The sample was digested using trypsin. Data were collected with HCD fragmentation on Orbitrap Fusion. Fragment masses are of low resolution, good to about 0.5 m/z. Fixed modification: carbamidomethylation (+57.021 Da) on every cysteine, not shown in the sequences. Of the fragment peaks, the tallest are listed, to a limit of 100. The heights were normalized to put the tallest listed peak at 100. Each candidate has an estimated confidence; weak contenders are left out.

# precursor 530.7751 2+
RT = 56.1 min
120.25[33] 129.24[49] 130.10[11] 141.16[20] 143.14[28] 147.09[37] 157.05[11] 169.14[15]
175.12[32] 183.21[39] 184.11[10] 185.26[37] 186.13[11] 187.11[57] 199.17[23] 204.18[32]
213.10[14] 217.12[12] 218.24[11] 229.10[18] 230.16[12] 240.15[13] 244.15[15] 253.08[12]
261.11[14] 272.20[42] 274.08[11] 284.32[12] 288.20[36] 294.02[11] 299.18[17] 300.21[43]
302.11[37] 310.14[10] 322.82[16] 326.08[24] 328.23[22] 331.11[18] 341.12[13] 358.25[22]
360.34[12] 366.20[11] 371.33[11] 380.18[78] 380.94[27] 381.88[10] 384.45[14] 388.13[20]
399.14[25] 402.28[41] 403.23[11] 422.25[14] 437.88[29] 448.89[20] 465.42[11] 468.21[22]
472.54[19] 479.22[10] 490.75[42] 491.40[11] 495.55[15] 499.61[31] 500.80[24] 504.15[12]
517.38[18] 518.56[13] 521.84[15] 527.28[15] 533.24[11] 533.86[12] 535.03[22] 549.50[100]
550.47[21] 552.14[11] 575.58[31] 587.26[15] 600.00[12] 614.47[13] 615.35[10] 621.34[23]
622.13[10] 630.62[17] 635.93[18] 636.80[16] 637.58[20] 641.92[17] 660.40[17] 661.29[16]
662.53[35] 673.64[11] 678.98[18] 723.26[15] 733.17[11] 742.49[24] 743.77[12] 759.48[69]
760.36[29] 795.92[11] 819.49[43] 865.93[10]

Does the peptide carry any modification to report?
No modifications to list.

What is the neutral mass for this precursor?
1059.536 Da; that is (m/z − 1.00728) times 2.

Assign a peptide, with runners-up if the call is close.
ADDPLFAGVR (almost certain, 99%)

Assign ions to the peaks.
mz,ion
175.12,y1
402.28,y4
549.50,y5
662.53,y6
759.48,y7
380.18,y7^2+
187.11,b2
302.11,b3
399.14,b4
742.49,y7-NH3
169.14,b2-H2O
274.08,a3 or y2
521.84,prec-H2O^2+
120.25,F immonium
403.23,y4 iso1
550.47,y5 iso1
760.36,y7 iso1

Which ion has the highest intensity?
m/z 549.50 is assigned as y5, that is, the last 5 residues (FAGVR), charge 1+.

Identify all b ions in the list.
b2, b3 and b4.